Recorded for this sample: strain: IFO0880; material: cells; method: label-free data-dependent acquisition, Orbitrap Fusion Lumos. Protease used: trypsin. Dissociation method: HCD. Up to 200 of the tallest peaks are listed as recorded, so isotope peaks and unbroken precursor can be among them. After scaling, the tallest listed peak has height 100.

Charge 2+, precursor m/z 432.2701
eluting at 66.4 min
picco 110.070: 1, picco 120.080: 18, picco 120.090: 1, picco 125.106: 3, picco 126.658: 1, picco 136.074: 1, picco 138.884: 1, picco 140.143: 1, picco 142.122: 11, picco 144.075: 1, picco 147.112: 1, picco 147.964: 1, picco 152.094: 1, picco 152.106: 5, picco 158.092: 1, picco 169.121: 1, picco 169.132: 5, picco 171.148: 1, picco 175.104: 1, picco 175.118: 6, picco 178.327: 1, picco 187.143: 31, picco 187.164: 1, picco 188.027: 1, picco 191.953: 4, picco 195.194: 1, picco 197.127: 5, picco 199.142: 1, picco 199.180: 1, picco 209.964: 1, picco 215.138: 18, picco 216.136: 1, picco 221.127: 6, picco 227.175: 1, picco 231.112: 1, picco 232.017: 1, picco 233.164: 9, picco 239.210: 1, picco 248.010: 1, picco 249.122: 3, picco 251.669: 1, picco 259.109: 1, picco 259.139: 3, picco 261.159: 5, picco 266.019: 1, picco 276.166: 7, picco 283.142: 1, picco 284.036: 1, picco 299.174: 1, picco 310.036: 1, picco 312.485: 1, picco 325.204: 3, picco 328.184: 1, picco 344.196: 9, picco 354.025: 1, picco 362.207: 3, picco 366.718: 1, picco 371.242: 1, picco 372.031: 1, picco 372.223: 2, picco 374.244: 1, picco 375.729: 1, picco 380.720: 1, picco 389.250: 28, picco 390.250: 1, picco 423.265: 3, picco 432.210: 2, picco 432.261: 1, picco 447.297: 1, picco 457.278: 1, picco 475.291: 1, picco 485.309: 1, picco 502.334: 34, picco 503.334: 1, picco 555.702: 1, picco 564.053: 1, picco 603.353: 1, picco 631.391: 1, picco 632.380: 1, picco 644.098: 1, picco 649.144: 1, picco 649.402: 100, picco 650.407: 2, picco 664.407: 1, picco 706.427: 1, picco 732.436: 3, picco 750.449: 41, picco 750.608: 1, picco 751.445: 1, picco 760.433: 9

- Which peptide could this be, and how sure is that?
  LTFLLTR, probability 99%

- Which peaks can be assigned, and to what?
  175.12 y1
276.17 y2
389.25 y3
502.33 y4
251.67 y4++
649.40 y5
325.20 y5++
750.45 y6
375.73 y6++
215.14 b2
362.21 b3
475.29 b4
158.09 y1-NH3
259.14 y2-NH3
371.24 y3-H2O
372.22 y3-NH3
485.31 y4-NH3
631.39 y5-H2O
632.38 y5-NH3
732.44 y6-H2O
366.72 y6-H2O++
197.13 b2-H2O
344.20 b3-H2O
457.28 b4-H2O
187.14 a2
447.30 a4
423.27 precursor-H2O++
199.18 int. LL-CO
221.13 int. TF-CO
227.18 int. LL
231.11 int. TF-H2O
233.16 int. FL-CO
249.12 int. TF
261.16 int. FL
374.24 int. FLL
120.08 imm F
390.25 y3 isotope
503.33 y4 isotope
650.41 y5 isotope